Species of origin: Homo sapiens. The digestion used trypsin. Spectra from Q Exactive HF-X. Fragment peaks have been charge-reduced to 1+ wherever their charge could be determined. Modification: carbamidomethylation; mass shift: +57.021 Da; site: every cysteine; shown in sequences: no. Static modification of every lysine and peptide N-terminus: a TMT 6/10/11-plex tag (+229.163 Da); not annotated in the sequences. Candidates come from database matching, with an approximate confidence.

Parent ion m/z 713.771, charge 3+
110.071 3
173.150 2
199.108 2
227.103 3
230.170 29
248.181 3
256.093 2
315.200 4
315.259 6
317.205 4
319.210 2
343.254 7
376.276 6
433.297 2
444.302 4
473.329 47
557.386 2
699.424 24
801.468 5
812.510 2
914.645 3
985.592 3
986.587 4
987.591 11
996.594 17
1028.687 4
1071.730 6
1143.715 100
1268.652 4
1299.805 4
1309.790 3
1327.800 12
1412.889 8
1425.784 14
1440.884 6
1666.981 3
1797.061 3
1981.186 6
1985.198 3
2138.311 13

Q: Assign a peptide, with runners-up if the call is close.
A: {"ITIKNDPSLPEPK": "99%"}

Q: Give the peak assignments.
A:
int PE-CO	199.108
int PE	227.103
intact tag	230.170
a1	315.259
b1	343.254
y1	376.276
b2	444.302
y2	473.329
b3	557.386
y4	699.424
y5	812.510
b4	914.645
y7	996.594
b5	1028.687
b6	1143.715
a8	1299.805
b8-H2O	1309.790
b8	1327.800
a9	1412.889
b9	1440.884
b11	1666.981
y12	1797.061

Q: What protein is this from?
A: Asparagine--tRNA ligase, cytoplasmic (NARS1, O43776), residues 101 to 113.

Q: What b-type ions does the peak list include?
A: b1, b2, b3, b4, b5, b6, b8, b9 and b11.

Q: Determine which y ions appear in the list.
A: y1, y2, y4, y5, y7 and y12.

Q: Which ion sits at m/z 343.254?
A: The peak at m/z 343.254 belongs to b1, i.e. the first residue (I), charge 1+.